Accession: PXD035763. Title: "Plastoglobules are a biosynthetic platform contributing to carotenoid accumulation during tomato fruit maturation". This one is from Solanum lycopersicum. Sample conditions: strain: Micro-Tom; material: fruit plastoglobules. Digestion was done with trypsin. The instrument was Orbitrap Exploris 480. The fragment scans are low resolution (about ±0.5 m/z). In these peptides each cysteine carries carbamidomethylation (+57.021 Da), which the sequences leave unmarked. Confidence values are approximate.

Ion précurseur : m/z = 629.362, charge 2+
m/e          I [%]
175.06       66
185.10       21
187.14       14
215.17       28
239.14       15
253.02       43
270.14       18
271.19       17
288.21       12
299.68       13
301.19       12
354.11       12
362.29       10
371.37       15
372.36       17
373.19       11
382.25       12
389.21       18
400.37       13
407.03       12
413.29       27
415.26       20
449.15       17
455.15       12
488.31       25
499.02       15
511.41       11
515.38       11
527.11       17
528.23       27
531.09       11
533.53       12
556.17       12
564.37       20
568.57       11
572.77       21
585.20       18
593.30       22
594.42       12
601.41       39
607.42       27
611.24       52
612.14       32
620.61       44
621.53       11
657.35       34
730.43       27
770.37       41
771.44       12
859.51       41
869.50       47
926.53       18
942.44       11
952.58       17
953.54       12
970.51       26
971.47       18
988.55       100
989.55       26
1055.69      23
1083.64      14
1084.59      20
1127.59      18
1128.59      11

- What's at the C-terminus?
  Arginine (R)

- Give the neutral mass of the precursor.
  Using (m/z − 1.00728) × 2, the mass is 1256.709 Da.

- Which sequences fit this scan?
  LREEELVTLR
Reliability: confident, 99%
Lower-ranked matches: none found

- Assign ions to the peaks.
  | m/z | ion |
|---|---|
| 175.06 | y1 |
| 270.14 | b2 |
| 288.21 | y2 |
| 301.19 | y5^2 |
| 382.25 | b3-NH3 |
| 389.21 | y3 |
| 488.31 | y4 |
| 528.23 | b4 |
| 572.77 | y9^2 |
| 601.41 | y5 |
| 620.61 | precursor-H2O^2 |
| 657.35 | b5 |
| 730.43 | y6 |
| 770.37 | b6 |
| 771.44 | b6 M+1 |
| 859.51 | y7 |
| 869.50 | b7 |
| 952.58 | b8-H2O |
| 953.54 | b8-H2O M+1 |
| 970.51 | b8 |
| 988.55 | y8 |
| 989.55 | y8 M+1 |
| 1083.64 | b9 |
| 1127.59 | y9-NH3 |
| 1128.59 | y9-NH3 M+1 |